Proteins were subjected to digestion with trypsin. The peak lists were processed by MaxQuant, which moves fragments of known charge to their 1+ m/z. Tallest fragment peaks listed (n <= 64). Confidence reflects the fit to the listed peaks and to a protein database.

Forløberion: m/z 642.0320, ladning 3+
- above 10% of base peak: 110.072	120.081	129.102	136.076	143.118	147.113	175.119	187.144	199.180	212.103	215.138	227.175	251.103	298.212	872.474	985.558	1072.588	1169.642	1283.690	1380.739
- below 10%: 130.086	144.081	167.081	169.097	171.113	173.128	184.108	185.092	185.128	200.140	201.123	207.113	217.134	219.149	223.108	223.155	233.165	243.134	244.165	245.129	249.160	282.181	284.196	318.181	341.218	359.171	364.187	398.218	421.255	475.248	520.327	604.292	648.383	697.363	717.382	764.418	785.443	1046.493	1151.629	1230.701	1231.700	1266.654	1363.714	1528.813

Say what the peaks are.
| m/z | ion |
|---|---|
| 175.119 | y1 |
| 421.255 | y3 |
| 520.327 | y4 |
| 648.383 | y5 |
| 785.443 | y6 |
| 872.474 | y7 |
| 985.558 | y8 |
| 1072.588 | y9 |
| 1169.642 | y10 |
| 1283.690 | y11 |
| 1380.739 | y12 |
| 227.175 | b2 |
| 298.212 | b3 |
| 1151.629 | y10-H2O |
| 1266.654 | y11-NH3 |
| 1363.714 | y12-NH3 |
| 199.180 | a2 |
| 143.118 | internal AV-CO |
| 167.081 | internal PS-H2O |
| 171.113 | internal AV |
| 173.128 | internal SI-CO |
| 184.108 | internal PN-CO |
| 185.092 | internal PS |
| 185.128 | internal LA |
| 201.123 | internal SI |
| 212.103 | internal PN |
| 217.134 | internal FP-CO |
| 245.129 | internal FP |
| 284.196 | internal LAV |
| 318.181 | internal AVF |
| 359.171 | internal FPN |
| 110.072 | immonium H |
| 120.081 | immonium F |

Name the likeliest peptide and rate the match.
ILAVFPNPSISHQVVFR (99%)

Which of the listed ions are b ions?
b2 and b3.

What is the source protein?
SFRICE_023375 (SFRICE_023375, A0A2H1V761, Spodoptera frugiperda), residues 23 to 39 (not unique: other genes encoding it, 1).

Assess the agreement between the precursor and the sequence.
The error is +0.6 ppm relative to the theoretical m/z of 642.0316.

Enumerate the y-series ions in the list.
y1, y3, y4, y5, y6, y7, y8, y9, y10, y11 and y12.